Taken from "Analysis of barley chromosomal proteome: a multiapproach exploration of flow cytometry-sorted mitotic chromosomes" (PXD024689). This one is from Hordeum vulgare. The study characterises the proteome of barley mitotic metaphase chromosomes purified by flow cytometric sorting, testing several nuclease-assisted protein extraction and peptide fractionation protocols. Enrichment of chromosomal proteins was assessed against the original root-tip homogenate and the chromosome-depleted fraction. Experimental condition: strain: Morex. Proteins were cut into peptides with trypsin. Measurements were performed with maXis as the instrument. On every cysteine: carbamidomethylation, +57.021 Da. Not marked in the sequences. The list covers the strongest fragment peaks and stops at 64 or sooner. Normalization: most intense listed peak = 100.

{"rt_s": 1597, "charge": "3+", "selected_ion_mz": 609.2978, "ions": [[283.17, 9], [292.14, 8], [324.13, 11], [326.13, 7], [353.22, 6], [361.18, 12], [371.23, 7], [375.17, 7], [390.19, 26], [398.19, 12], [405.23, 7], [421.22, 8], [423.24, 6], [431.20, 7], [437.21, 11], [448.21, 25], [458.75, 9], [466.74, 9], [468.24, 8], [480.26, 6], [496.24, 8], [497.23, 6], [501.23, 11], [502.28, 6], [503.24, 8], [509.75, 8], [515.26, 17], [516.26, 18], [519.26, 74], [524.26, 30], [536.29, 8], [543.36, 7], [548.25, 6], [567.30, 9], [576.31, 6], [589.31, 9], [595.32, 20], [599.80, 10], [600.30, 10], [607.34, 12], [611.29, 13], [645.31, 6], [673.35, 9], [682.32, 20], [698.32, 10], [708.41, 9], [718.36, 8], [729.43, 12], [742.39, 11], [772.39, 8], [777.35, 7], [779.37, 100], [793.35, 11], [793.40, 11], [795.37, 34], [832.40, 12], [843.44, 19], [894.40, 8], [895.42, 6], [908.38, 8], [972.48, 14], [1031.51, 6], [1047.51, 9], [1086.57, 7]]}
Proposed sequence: GLGM[Oxidation]HVIAHDPYASADR (prob. 99%)
Mods: oxidation on M4
Molecular formula: C78H120N24O25S
Error: +7.6 ppm
Share of listed intensity explained: 45%
Bonds covered: 8 of 16
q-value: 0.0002
Protein match: D-3-phosphoglycerate dehydrogenase (LOC123428120, F2D807)
Species: Hordeum vulgare
Observed mass: 1824.872 Da
Residues the ladder does not order: G1-M4, H5-V6, I7-H9, A15-R17
Ion assignments:
internal-AHD: 324.13
y3: 361.18
b4: 375.17
y7 2+: 390.19
internal-IAHD: 437.21
y4: 448.21
b9 2+: 466.74
b10-H2O 2+: 515.26
y5: 519.26
b10 2+: 524.26
b6: 611.29
b12-H2O 2+: 645.31
y6: 682.32
y7: 779.37
y8: 894.40
b10: 1047.51